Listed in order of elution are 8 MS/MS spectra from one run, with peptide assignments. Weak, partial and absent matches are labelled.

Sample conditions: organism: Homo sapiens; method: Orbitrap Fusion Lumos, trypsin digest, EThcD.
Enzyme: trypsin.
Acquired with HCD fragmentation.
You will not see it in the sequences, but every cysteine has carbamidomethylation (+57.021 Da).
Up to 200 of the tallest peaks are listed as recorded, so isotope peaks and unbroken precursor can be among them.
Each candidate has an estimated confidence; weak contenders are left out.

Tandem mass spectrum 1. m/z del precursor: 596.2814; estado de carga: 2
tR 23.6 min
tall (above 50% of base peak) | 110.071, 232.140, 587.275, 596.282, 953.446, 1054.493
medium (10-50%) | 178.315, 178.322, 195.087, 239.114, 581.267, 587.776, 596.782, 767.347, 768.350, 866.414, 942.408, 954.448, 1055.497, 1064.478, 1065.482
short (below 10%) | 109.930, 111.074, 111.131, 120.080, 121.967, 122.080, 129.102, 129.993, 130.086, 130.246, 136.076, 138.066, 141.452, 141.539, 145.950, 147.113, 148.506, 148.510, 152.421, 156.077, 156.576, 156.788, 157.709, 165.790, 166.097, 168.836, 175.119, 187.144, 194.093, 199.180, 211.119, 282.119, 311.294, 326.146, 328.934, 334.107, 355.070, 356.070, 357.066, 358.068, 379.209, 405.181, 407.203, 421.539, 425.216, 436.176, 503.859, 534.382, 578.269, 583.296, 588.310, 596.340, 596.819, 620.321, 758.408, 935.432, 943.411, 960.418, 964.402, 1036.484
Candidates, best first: not identified

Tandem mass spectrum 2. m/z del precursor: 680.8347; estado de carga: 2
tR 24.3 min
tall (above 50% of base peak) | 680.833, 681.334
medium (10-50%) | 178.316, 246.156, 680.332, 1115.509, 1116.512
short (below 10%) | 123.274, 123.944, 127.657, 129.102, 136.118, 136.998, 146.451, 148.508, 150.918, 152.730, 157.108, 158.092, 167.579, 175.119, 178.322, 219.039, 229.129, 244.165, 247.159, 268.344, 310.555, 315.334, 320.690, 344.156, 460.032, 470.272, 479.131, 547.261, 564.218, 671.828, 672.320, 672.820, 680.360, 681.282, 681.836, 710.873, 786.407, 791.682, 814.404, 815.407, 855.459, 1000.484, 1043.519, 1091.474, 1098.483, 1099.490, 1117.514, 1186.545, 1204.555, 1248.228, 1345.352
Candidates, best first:
#1 RLSEQAEWDAR, 95%
Assigned peaks: [(157.108, "y1-H2O"), (158.092, "y1-NH3"), (175.119, "y1"), (229.129, "y2-NH3"), (246.156, "y2"), (247.159, "y2 iso1"), (344.156, "y3-NH3"), (547.261, "y4"), (671.828, "p-H2O^2+"), (672.320, "p-NH3^2+"), (672.820, "p-NH3^2+ iso1"), (680.833, "p^2+"), (681.334, "p^2+ iso1"), (681.836, "p^2+ iso2"), (786.407, "a7"), (814.404, "b7"), (815.407, "b7 iso1"), (1000.484, "b8"), (1091.474, "y9"), (1098.483, "b9-NH3"), (1099.490, "b9-NH3 iso1"), (1115.509, "b9"), (1116.512, "b9 iso1"), (1117.514, "b9 iso2"), (1186.545, "b10"), (1204.555, "y10")]

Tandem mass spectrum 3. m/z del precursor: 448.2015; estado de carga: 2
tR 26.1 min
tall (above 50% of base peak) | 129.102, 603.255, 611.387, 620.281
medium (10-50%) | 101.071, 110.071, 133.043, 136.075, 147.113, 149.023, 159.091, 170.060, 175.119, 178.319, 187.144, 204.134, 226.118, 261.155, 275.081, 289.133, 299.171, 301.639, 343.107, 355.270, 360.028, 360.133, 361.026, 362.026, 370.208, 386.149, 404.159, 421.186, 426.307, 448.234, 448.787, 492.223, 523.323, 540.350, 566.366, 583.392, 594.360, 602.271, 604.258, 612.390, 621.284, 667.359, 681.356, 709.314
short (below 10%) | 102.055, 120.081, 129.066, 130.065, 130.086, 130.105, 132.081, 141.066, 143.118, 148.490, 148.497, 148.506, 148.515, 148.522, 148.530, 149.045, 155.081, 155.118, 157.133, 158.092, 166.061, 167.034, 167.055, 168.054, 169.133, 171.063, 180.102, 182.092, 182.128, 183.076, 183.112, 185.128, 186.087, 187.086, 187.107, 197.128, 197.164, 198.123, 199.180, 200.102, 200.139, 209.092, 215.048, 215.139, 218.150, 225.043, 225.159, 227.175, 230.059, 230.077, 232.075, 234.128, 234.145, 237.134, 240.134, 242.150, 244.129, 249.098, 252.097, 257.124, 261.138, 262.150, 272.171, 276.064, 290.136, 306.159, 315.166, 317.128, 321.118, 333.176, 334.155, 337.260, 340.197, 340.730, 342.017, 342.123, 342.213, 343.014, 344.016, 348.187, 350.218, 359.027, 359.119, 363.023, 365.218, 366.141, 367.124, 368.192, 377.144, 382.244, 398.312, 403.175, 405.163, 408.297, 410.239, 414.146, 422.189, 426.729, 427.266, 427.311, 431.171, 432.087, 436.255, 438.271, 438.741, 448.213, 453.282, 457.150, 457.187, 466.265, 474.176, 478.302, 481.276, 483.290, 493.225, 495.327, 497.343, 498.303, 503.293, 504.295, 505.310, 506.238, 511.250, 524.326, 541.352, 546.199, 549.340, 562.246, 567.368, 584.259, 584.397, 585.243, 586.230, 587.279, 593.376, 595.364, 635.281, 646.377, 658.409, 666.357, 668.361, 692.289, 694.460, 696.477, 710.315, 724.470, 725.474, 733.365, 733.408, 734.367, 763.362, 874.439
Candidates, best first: no confident match
Seems to contain ions of: KLLANAIQACNK/3 at m/z 448.59, with y1 147.113, y2 261.155, b3 355.270, y3 421.186, b4 426.307, y4 492.223, b5 540.350, b6 611.387, y5 620.281, b7 724.470, y6 733.365

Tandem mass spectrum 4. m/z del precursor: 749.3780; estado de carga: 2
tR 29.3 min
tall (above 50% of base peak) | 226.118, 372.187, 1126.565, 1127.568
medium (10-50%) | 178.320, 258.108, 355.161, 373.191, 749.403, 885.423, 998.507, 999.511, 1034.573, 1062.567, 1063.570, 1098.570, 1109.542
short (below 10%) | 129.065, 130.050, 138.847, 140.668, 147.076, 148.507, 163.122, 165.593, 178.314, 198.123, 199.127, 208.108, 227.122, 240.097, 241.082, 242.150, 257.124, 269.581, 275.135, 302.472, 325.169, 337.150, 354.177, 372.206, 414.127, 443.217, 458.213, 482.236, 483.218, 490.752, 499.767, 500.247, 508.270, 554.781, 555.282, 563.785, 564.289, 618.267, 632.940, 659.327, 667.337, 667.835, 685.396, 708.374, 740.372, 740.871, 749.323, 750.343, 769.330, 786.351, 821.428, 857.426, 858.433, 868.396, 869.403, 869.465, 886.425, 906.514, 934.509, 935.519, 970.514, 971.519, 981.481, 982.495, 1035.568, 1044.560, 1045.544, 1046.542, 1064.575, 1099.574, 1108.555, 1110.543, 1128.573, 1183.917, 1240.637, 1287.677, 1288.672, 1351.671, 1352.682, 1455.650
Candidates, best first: no reliable match

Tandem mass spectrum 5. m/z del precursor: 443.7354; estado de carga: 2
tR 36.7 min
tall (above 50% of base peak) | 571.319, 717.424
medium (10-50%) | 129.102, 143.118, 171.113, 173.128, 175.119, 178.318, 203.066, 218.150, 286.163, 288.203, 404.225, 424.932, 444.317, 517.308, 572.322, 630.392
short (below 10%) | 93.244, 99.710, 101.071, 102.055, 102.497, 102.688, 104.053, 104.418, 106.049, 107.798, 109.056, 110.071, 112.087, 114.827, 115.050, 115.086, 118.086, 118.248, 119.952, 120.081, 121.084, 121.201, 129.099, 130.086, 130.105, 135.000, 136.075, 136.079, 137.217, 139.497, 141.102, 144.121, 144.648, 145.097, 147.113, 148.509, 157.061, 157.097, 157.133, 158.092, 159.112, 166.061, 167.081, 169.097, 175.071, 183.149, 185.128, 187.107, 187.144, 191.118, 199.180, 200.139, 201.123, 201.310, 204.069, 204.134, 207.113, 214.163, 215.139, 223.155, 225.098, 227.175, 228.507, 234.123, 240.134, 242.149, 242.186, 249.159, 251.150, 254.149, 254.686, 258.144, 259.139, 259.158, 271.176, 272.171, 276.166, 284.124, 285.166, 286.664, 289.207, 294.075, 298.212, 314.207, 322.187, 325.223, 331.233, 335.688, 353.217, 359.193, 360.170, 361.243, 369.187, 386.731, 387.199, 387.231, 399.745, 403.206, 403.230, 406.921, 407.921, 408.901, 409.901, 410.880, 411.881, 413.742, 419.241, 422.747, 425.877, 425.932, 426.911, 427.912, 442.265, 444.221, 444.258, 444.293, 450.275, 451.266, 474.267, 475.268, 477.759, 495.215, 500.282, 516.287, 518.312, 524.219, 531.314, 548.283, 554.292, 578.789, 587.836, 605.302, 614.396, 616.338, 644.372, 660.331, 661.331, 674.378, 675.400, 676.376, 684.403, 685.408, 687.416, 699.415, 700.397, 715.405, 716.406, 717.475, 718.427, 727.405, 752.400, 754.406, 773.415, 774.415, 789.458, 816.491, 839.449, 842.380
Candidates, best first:
#1 SDIPADLR, 95%
Assigned peaks: [(112.087, "R-NH3 immonium"), (158.092, "y1-NH3"), (175.071, "a2"), (175.119, "y1"), (203.066, "b2"), (204.069, "b2 iso1"), (271.176, "y2-NH3"), (284.124, "internal-PAD"), (286.163, "y5^2+"), (286.664, "y5^2+ iso1"), (288.203, "y2"), (289.207, "y2 iso1"), (403.230, "y3"), (474.267, "y4"), (475.268, "y4 iso1"), (554.292, "y5-NH3"), (571.319, "y5"), (572.322, "y5 iso1"), (684.403, "y6"), (685.408, "y6 iso1")]

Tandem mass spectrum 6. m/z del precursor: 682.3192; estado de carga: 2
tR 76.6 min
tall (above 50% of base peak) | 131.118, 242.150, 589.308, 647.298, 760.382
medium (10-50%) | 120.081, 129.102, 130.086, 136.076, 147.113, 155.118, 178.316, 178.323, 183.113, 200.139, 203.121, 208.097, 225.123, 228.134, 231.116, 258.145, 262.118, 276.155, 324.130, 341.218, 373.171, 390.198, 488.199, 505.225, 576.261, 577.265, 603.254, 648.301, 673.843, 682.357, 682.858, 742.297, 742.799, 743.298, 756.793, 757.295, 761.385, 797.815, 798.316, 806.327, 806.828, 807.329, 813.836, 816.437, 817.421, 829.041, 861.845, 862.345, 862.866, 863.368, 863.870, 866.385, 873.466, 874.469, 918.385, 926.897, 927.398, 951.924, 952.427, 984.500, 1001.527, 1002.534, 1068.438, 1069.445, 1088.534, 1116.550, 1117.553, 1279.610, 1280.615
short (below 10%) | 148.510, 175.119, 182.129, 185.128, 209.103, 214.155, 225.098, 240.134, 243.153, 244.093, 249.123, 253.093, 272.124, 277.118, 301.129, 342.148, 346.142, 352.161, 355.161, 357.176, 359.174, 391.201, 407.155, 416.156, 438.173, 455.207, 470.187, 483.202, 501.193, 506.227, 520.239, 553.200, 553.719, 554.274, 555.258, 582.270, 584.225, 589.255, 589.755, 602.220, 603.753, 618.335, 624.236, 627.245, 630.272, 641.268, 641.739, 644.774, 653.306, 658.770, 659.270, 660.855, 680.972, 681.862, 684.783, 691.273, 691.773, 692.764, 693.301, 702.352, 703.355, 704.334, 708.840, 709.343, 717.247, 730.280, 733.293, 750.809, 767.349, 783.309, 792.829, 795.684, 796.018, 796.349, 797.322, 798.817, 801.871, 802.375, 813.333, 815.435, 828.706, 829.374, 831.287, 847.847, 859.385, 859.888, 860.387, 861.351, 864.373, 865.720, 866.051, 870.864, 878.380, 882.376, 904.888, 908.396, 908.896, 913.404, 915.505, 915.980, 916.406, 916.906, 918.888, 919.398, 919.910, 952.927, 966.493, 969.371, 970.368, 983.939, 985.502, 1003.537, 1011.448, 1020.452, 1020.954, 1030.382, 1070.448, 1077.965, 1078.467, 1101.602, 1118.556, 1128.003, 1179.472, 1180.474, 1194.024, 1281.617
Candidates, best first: unknown

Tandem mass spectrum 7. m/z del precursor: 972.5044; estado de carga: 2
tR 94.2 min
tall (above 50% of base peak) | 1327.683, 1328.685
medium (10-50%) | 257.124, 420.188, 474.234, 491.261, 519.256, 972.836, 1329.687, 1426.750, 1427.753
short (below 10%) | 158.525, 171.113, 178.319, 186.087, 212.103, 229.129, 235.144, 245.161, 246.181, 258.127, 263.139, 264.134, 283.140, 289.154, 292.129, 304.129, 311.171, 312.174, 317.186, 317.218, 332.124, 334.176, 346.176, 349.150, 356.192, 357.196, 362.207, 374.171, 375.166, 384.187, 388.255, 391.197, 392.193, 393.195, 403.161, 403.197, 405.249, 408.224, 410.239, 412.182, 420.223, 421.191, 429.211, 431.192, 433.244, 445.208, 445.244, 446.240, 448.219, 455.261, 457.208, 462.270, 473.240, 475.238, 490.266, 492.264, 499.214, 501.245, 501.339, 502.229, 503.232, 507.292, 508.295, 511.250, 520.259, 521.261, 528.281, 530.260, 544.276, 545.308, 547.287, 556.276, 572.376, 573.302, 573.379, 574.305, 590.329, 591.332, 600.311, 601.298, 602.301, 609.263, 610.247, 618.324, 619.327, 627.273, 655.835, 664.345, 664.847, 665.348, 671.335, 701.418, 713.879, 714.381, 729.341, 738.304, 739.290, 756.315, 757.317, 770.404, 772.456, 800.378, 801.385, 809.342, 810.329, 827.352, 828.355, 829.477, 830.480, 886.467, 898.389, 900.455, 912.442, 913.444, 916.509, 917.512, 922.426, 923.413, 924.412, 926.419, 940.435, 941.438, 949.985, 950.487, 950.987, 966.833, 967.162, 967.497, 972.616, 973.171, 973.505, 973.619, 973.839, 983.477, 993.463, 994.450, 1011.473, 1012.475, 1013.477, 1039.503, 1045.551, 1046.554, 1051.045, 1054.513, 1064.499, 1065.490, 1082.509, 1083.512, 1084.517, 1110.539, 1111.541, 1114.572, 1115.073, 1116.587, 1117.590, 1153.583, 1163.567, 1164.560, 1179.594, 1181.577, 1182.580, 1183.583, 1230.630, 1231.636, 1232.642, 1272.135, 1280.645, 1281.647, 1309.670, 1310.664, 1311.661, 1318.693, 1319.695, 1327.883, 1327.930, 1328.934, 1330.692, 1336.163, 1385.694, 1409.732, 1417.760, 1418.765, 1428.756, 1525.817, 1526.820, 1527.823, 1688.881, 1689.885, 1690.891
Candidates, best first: unknown
Seems to contain ions of: AGQYVVPNAESGAEALAAVK/2 at m/z 973.01, with y2 246.181, b3 257.124, y3 317.218, y4 388.255, b4 420.188, y5 501.339, b5 519.256, y6 572.376, b6 618.324, y7 701.418, y8 772.456, y9 829.477, b9 900.455, y10 916.509, y11 1045.551, y12 1116.587, y13 1230.630, y14 1327.683, y15 1426.750, y16 1525.817, y17 1688.881

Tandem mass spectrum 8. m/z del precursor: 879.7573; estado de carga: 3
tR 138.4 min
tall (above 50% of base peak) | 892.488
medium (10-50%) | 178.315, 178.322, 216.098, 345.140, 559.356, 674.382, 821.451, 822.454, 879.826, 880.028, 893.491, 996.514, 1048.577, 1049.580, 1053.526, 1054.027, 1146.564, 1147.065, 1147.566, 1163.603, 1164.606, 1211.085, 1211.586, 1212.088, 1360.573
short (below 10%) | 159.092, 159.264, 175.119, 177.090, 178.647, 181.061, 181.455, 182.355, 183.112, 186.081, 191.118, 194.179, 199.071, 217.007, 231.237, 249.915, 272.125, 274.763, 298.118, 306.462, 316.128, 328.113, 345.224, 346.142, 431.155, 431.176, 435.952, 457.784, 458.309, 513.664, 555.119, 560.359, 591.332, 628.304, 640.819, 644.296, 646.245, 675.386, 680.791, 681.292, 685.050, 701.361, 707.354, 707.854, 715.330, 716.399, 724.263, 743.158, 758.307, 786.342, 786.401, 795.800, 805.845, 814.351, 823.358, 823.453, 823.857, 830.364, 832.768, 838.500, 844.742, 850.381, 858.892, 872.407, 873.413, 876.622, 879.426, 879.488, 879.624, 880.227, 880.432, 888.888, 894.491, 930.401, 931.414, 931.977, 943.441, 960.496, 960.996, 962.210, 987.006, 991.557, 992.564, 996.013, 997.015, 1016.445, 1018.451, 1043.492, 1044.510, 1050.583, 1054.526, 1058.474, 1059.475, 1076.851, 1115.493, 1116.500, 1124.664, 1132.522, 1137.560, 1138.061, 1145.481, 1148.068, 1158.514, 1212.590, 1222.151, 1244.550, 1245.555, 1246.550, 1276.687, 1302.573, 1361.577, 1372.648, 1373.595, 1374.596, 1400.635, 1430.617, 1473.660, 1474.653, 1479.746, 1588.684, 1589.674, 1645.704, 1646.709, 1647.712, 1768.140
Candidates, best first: no reliable match
Seems to contain ions of: SQEWDAGRLDSDLDGVAFDTLAVR/3 at m/z 879.43, with y1 175.119, b2 216.098, b3 345.140, y3 345.224, y4 458.309, y5 559.356, b5 646.245, y6 674.382, y7 821.451, y8 892.488, b8 930.401, y9 991.557, b9 1043.492, y10 1048.577, b10 1158.514, y11 1163.603, b11 1245.555, y12 1276.687, b12 1360.573, b13 1473.660, b14 1588.684, b15 1645.704